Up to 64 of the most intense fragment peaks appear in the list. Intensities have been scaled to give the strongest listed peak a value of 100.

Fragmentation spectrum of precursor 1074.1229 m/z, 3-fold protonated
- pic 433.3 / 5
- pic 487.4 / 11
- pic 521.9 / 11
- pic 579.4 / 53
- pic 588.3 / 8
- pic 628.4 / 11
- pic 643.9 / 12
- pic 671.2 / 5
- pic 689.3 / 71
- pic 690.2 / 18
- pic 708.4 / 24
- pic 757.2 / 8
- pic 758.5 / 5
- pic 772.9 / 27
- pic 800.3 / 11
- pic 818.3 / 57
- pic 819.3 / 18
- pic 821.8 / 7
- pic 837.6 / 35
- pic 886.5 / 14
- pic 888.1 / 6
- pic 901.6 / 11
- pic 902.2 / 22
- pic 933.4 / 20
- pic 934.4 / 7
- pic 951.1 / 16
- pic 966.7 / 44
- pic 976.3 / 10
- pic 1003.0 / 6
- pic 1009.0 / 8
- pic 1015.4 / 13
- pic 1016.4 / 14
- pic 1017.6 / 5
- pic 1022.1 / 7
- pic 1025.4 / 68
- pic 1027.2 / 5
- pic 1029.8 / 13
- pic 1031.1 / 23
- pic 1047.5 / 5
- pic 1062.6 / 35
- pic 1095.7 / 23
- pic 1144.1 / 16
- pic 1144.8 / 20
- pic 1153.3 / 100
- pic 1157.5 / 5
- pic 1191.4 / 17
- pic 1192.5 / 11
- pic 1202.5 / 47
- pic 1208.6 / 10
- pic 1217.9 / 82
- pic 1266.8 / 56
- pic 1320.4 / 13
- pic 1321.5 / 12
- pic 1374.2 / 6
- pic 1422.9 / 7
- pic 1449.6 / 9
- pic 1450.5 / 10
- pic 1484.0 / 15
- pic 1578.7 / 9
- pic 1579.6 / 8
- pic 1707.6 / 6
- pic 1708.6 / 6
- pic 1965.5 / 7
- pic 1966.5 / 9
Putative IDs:
1. [TMT6plex]-K[TMT6plex]EQES[Phospho]DEEEEEEEEDEPSGATTR (near certain, 99%)
Modified residues: a TMT 6/10/11-plex tag on the N-terminus, a TMT 6/10/11-plex tag on K1 and phosphorylation on S5
Molecular formula: C120[13C]8H201N30[15N]2O62P
Precursor mass error: -1.2 ppm
Bond coverage: 12 of 22
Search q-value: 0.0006
Source protein: Biorientation of chromosomes in cell division protein 1-like 1 (BOD1L1, Q8NFC6)
Position in protein: 2982-3004
Organism: Homo sapiens
Order taken from the database: K1-E4, S5-D6, P17-A20, T21-R23
Assigned peaks:
487.4	b(4)^2
521.9	b(5)-H3PO4^2
579.4	b(6)-H3PO4^2
628.4	b(6)^2
643.9	b(7)-H3PO4^2
671.2	y(7)-H2O
689.3	y(7)
690.2	y(7) 13C
708.4	b(8)-H3PO4^2
757.2	b(8)^2
772.9	b(9)-H3PO4^2
800.3	y(8)-H2O
818.3	y(8)
819.3	y(8) 13C
821.8	b(9)^2
837.6	b(10)-H3PO4^2
886.5	b(10)^2
902.2	b(11)-H3PO4^2
933.4	y(9)
934.4	y(9) 13C
951.1	b(11)^2
966.7	b(12)-H3PO4^2
1015.4	b(12)^2
1031.1	b(13)-H3PO4^2
1062.6	y(10)
1095.7	b(14)-H3PO4^2
1144.8	b(14)^2
1153.3	b(15)-H3PO4^2
1157.5	b(6)-H3PO4
1191.4	y(11)
1192.5	y(11) 13C
1217.9	b(16)-H3PO4^2
1266.8	b(16)^2
1320.4	y(12)
1321.5	y(12) 13C
1422.9	b(20)^2
1449.6	y(13)
1450.5	y(13) 13C
1578.7	y(14)
1579.6	y(14) 13C
1707.6	y(15)
1708.6	y(15) 13C

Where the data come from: The sample material stems from Homo sapiens. Conditions of this sample: strain: HEK293T; material: cells; extract: phosphopeptide enrichment (Fe-NTA); fraction: 1. Proteins were digested with trypsin. Run on Orbitrap Fusion Lumos, fragmented with CID. Low-resolution MS/MS; allow 0.5 m/z on fragment masses.